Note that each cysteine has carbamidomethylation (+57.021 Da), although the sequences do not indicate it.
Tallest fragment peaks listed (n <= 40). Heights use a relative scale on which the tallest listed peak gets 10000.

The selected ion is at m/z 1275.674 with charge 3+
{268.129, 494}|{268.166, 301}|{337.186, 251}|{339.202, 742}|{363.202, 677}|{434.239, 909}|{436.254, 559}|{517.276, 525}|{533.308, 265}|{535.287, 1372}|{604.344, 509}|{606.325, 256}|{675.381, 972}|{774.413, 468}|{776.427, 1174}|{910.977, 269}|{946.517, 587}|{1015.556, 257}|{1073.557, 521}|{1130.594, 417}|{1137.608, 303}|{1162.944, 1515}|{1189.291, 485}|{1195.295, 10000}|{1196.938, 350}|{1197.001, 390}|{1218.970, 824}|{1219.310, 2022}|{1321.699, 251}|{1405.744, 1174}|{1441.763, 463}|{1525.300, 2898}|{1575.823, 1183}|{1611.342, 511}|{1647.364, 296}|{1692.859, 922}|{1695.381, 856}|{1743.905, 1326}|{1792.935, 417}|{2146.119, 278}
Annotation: [(1195.295, "y35+++"), (1525.300, "y29++"), (1219.310, "y36+++ isotope"), (535.287, "internal PPPAAT"), (1743.905, "y34++"), (1575.823, "y30++"), (776.427, "b9"), (1405.744, "y26++"), (675.381, "b8"), (1692.859, "y15"), (434.239, "internal PPPAA"), (1695.381, "y33++"), (1218.970, "y36+++"), (339.202, "b4"), (363.202, "internal APPP"), (436.254, "b5"), (1073.557, "y9"), (1611.342, "y31++"), (604.344, "b7"), (1137.608, "y20++"), (2146.119, "y19"), (910.977, "y16++"), (533.308, "b6"), (1015.556, "b12"), (337.186, "internal AAPP"), (1321.699, "y24++")]
Peptide call: VAAPPPAATPAAPAPAAEKPVEKPGHQVTSPFVGTFYR (0.90)
Modified residues: none
Chemical formula: C177H270N46O49
Calculated monoisotopic mass: 3824.0050 Da
Cleavages seen: 15 of 37
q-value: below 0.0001
Protein's organism: Myxococcus xanthus
Order not fixed by the main ion series: V1-A2, P10-A12, P13-A14, P15-E18, P20-E22, P24-T29, S30-R38

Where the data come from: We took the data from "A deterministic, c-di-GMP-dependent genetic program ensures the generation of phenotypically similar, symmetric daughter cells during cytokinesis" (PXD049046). Sample organism: Myxococcus xanthus. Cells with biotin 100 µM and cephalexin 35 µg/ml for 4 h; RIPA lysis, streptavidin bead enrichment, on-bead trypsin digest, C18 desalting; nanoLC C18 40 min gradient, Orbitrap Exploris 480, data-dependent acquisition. The sample: material: cells; treatment: biotin 100 µM and cephalexin 35 µg/ml; time: 4 h; medium: 1% CTT liquid medium; extract: streptavidin enrichment of biotinylated proteins, on-bead tryptic digest. Protein digestion was performed with trypsin. Acquisition: HCD on Orbitrap Exploris 480.